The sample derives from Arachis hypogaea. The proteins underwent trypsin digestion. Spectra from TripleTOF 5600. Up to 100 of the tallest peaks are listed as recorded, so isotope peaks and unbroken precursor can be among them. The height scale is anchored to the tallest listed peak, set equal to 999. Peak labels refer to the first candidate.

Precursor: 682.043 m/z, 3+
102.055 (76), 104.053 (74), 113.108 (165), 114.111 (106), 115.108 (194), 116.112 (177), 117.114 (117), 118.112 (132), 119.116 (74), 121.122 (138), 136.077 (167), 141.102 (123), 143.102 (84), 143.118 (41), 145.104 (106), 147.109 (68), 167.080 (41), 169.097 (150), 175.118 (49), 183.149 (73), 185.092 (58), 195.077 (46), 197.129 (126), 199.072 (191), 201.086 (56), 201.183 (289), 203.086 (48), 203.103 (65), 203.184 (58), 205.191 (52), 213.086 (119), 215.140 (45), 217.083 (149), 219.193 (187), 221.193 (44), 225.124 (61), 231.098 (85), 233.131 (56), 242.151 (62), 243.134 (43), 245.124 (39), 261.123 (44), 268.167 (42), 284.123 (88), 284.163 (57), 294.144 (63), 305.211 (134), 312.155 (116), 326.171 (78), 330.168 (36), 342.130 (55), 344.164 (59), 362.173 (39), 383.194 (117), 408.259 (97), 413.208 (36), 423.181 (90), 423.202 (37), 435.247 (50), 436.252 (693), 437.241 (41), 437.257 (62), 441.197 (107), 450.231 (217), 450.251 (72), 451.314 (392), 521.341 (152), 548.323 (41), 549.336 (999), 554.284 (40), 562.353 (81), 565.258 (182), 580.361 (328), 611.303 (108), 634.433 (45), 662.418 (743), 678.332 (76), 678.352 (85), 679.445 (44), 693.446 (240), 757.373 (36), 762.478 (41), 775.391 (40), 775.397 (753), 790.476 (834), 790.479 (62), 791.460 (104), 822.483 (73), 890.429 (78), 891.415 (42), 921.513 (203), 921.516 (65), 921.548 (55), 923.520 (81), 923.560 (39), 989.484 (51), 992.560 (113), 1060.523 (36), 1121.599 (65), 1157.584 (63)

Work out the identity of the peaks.
451.314 [y1 +K[+304.2054]], 580.361 [y2 +E], 693.446 [y3 +L], 822.483 [y4 +E], 923.520 [y5 +T], 436.252 [b1 +[+304.2054]-M], 549.336 [b2 +L], 662.418 [b3 +I], 790.479 [b4 +Q], 921.516 [b5 +M], 992.560 [b6 +A], 1121.599 [b7 +E], 562.353 [y2-H2O], 408.259 [a1], 521.341 [a2], 634.433 [a3], 762.478 [a4], 102.055 [imm(E)], 104.053 [imm(M)], 305.211 [tag ion], 113.108 [reporter], 114.111 [reporter], 115.108 [reporter], 116.112 [reporter], 117.114 [reporter], 118.112 [reporter], 119.116 [reporter], 121.122 [reporter], 437.257 [b1 isotope]

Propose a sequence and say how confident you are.
  [+304.2054]-MLIQMAETELEK[+304.2054] (99%)

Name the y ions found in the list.
y1, y2, y3, y4 and y5.